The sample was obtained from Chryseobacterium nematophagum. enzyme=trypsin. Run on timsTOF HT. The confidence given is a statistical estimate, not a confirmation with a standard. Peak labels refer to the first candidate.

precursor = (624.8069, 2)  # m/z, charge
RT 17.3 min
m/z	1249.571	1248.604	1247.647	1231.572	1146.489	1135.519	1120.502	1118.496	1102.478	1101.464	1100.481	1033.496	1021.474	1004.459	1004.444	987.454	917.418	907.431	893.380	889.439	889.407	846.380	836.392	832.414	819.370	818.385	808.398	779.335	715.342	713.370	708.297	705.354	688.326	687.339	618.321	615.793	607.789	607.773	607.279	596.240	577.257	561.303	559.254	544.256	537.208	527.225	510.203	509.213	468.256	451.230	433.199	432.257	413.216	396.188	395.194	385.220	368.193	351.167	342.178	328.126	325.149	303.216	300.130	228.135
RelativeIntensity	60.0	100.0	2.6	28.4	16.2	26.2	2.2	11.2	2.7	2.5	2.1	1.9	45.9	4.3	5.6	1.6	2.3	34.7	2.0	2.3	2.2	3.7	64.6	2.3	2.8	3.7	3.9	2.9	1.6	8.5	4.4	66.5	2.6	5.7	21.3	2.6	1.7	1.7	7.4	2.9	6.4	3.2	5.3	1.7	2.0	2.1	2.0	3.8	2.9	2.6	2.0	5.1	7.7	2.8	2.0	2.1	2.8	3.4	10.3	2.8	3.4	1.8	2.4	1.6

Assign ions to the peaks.
1248.604 prec, 705.354 y6, 836.392 y7, 1021.474 y9, 907.431 y8, 1135.519 y10, 618.321 y5, 1118.496 y10-NH3, 342.178 b3, 413.216 b4, 687.339 y6-H2O, 1004.444 y9-NH3, 559.254 y10-H2O(2+), 432.257 y3, 818.385 y7-H2O, 325.149 b3-NH3, 561.303 y4, 819.370 y7-NH3, 396.188 b4-NH3, 688.326 y6-NH3, 300.130 int. NNA, 527.225 b5-NH3, 385.220 a4, 303.216 y2, 544.256 b5, 228.135 b2

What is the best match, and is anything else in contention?
#1 LNNAMSGEERK: confident, 99%

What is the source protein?
Dipeptidyl-peptidase (D1631_02790, A0A3M7TD27), residues 138 to 148 (shared; other genes: 1).

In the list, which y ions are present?
y2, y3, y4, y5, y6, y7, y8, y9 and y10.

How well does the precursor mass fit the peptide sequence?
Compared with the calculated m/z (624.8037), the error amounts to +5.1 ppm.